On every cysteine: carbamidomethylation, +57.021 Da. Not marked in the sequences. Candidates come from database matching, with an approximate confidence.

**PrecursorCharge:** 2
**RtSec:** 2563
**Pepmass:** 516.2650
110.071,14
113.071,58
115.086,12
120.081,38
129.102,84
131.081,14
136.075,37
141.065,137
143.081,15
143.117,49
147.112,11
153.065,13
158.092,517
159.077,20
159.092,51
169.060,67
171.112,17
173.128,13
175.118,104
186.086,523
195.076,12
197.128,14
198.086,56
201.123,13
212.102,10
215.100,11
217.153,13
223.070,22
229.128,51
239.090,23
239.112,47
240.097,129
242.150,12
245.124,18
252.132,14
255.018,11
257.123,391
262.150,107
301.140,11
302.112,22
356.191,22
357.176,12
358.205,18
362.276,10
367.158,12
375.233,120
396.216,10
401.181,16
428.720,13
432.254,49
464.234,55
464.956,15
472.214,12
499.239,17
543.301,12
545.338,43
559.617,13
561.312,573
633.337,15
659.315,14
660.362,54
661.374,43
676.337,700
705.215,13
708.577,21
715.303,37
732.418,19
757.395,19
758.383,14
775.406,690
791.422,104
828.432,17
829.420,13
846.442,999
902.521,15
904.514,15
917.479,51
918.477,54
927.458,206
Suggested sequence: NAAVDWLSR 0.99
Elemental formula: C45H70N14O14
Mass error: -4.0 ppm
Precursor neutral mass: 1030.515 Da
Order not shown by the fragments: none
Peak labels: 115.086 internal-AA-CO, 143.081 internal-AA, 143.117 internal-AV-CO, 158.092 a2, 159.092 imm. W, 169.060 b2-NH3, 171.112 internal-AV, 173.128 internal-LS-CO, 175.118 y1, 186.086 b2, 201.123 internal-LS, 215.100 internal-VD, 229.128 a3, 239.112 b3-H2O, 240.097 b3-NH3, 242.150 internal-AAV, 245.124 y2-NH3, 257.123 b3, 262.150 y2, 302.112 internal-DW, 356.191 b4, 357.176 internal-AAVD, 358.205 y3-NH3, 375.233 y3, 401.181 internal-VDW, 472.214 internal-AVDW, 543.301 y4-H2O, 561.312 y4, 659.315 y5-NH3, 676.337 y5, 757.395 y6-H2O, 758.383 y6-NH3, 775.406 y6, 828.432 y7-H2O, 829.420 y7-NH3, 846.442 y7, 917.479 y8, 918.477 y8 isotope

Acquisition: Origin (species): Homo sapiens. Spectra were acquired by HCD fragmentation.